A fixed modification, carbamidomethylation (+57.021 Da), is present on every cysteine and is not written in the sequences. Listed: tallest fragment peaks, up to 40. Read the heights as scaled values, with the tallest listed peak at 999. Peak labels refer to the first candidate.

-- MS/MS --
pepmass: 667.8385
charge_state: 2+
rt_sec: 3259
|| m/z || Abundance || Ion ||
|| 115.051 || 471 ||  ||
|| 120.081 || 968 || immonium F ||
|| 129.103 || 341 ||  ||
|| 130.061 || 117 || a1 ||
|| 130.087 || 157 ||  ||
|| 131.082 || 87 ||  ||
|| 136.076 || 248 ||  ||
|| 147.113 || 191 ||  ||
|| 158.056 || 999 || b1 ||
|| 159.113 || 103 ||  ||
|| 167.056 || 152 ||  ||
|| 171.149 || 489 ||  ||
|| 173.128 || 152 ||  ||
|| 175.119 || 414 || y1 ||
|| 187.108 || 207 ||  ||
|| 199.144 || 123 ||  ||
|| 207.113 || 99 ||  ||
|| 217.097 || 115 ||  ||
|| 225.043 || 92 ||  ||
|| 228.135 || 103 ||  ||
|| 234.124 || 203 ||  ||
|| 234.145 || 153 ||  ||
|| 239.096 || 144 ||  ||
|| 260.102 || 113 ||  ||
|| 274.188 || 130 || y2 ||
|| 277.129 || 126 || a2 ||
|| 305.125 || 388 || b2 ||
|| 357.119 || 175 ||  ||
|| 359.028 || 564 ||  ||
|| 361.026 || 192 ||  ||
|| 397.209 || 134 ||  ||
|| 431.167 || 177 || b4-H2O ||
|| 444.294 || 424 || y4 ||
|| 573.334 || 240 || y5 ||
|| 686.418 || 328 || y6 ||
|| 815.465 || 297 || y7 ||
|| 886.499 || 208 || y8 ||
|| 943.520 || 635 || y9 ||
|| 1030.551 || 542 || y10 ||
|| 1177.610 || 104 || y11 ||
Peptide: (+43.01)-NFSGAELEGLVR, 99%
Modifications: carbamylation on the N-terminus
Calculated monoisotopic mass: 1333.6626 Da
Bonds covered: 10 of 11
From protein: Vesicle-fusing ATPase (NSF, P46459)
Residues: 435-446
Species: Homo sapiens
Residues whose order the peaks leave open: G9-L10

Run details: The sample analysed here came from Homo sapiens. Sample conditions: material: lung tissue; clinical group: lung squamous cell carcinoma tumor; method: label-free LC-MS/MS, Q Exactive, basic reversed-phase fractionation; fraction: bRPLC fraction 03. Digestion of the proteins employed trypsin. The fragments were produced by HCD.